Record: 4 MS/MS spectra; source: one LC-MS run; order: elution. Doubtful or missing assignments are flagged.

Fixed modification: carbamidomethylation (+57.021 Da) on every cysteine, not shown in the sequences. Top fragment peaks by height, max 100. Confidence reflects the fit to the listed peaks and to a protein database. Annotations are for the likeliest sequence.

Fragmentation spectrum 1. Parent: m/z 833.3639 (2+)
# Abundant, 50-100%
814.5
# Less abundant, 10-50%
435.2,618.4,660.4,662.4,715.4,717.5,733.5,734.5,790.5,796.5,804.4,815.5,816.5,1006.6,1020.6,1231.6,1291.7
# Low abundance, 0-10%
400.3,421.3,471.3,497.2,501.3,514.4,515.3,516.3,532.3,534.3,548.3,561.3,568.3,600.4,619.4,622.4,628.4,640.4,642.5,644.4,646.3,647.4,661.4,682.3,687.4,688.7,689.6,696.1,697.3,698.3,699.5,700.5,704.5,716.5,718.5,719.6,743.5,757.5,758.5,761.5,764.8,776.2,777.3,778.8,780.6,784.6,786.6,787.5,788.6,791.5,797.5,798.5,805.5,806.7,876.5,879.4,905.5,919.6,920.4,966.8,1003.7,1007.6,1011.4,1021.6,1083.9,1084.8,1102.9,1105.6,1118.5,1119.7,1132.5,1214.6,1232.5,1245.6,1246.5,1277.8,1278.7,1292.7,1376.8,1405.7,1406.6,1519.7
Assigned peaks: -
Rank 1: unknown

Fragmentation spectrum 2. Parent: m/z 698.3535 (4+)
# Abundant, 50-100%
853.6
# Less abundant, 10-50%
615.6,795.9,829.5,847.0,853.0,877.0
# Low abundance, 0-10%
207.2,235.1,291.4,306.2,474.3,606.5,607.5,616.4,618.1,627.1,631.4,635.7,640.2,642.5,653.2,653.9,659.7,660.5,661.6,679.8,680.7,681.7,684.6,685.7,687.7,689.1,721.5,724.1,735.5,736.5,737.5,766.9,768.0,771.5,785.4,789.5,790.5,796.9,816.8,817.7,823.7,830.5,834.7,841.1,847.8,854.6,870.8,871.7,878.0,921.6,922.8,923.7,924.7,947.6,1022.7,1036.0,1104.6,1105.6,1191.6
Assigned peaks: 853.0 [y23³⁺]; 795.9 [b22³⁺]; 615.6 [y16³⁺]; 847.0 [y23-H2O³⁺]; 653.2 [y17³⁺]; 922.8 [y16²⁺]; 235.1 [b2]
Rank 1: YAATSQVLLPSKDVMQGTDE(+14.02)HVVCK [50%]; alternatively YAATSQVLLPSKDVMQGTD(+14.02)EHVVCK [30%]; alternatively anything else [20%]
The peaks do not settle the modification site.

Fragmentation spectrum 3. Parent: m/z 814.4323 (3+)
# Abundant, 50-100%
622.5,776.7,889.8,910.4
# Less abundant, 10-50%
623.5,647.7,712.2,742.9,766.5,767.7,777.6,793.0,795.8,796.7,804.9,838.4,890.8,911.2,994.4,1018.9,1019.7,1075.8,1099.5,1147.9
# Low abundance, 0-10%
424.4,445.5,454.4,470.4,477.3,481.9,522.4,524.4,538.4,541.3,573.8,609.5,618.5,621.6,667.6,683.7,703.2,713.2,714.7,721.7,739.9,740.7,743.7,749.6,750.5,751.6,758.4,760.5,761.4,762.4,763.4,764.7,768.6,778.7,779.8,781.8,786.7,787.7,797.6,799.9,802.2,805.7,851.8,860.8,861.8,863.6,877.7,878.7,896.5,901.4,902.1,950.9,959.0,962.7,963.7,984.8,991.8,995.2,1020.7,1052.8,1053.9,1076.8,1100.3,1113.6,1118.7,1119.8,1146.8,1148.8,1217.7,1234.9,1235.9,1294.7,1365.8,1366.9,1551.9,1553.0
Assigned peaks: -
Rank 1: none found

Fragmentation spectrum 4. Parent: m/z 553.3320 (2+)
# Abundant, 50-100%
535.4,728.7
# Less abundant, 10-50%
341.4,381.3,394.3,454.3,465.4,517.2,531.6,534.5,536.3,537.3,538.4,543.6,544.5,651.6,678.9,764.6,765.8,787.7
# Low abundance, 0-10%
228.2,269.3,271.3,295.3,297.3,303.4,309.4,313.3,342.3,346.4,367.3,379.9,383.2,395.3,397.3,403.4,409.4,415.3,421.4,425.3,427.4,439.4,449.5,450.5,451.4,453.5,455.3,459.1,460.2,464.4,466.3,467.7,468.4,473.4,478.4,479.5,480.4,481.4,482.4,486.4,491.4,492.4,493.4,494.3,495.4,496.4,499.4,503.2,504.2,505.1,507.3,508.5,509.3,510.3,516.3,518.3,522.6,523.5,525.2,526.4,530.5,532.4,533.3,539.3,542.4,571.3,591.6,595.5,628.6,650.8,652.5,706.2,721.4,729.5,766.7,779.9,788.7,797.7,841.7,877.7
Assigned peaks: -
Rank 1: no reliable match

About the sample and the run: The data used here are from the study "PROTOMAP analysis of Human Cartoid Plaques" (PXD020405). The sample comes from Homo sapiens. The sample: material: carotid atherosclerotic plaque tissue; clinical group: carotid atherosclerosis; method: SDS-PAGE in-gel tryptic digest, label-free LC-MS/MS; fraction: gel band 7. Enzyme used for proteolysis: trypsin. These are CID spectra. MS2 resolution: low (0.5 m/z tolerance).